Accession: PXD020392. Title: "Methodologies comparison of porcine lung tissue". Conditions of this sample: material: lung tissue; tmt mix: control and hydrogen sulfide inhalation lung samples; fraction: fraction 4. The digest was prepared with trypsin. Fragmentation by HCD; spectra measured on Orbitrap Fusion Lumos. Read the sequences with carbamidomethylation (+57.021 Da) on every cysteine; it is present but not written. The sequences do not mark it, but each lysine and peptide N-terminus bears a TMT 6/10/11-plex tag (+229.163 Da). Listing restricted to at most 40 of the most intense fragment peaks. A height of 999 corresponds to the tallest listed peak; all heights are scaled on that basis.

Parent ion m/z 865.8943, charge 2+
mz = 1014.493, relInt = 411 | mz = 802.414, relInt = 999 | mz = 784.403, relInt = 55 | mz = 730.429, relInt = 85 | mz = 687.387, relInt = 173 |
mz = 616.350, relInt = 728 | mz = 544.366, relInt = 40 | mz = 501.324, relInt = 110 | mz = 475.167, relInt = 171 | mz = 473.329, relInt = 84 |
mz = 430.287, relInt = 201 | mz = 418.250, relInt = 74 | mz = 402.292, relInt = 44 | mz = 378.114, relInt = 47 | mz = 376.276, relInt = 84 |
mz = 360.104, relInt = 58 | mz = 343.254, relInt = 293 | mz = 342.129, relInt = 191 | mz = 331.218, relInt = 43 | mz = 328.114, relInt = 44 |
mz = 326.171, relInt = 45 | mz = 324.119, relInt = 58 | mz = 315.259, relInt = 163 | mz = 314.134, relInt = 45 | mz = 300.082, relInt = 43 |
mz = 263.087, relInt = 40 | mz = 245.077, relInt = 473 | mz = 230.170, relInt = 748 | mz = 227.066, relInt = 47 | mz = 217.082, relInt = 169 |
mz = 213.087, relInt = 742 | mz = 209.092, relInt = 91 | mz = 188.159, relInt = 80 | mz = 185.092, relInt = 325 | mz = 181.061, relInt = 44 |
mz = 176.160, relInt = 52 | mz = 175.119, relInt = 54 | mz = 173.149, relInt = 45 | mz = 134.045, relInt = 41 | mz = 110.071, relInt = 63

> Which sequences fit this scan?
LSADADPDLEPDED
Est. probability: 0.99

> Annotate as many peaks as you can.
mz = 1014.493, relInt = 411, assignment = b8 | mz = 802.414, relInt = 999, assignment = b6 | mz = 784.403, relInt = 55, assignment = b6-H2O | mz = 730.429, relInt = 85, assignment = unknown | mz = 687.387, relInt = 173, assignment = b5 |
mz = 616.350, relInt = 728, assignment = b4 | mz = 544.366, relInt = 40, assignment = unknown | mz = 501.324, relInt = 110, assignment = b3 | mz = 475.167, relInt = 171, assignment = y4 | mz = 473.329, relInt = 84, assignment = a3 |
mz = 430.287, relInt = 201, assignment = b2 | mz = 418.250, relInt = 74, assignment = unknown | mz = 402.292, relInt = 44, assignment = a2 | mz = 378.114, relInt = 47, assignment = y3 | mz = 376.276, relInt = 84, assignment = unknown |
mz = 360.104, relInt = 58, assignment = y3-H2O | mz = 343.254, relInt = 293, assignment = b1 | mz = 342.129, relInt = 191, assignment = EPD internal | mz = 331.218, relInt = 43, assignment = unknown | mz = 328.114, relInt = 44, assignment = DPD internal |
mz = 326.171, relInt = 45, assignment = PDL internal | mz = 324.119, relInt = 58, assignment = EPD-H2O internal | mz = 315.259, relInt = 163, assignment = a1 | mz = 314.134, relInt = 45, assignment = unknown | mz = 300.082, relInt = 43, assignment = unknown |
mz = 263.087, relInt = 40, assignment = y2 | mz = 245.077, relInt = 473, assignment = y2-H2O | mz = 230.170, relInt = 748, assignment = intact tag | mz = 227.066, relInt = 47, assignment = unknown | mz = 217.082, relInt = 169, assignment = unknown |
mz = 213.087, relInt = 742, assignment = DP internal | mz = 209.092, relInt = 91, assignment = unknown | mz = 188.159, relInt = 80, assignment = unknown | mz = 185.092, relInt = 325, assignment = DP-CO internal | mz = 181.061, relInt = 44, assignment = unknown |
mz = 176.160, relInt = 52, assignment = unknown | mz = 175.119, relInt = 54, assignment = unknown | mz = 173.149, relInt = 45, assignment = unknown | mz = 134.045, relInt = 41, assignment = y1 | mz = 110.071, relInt = 63, assignment = unknown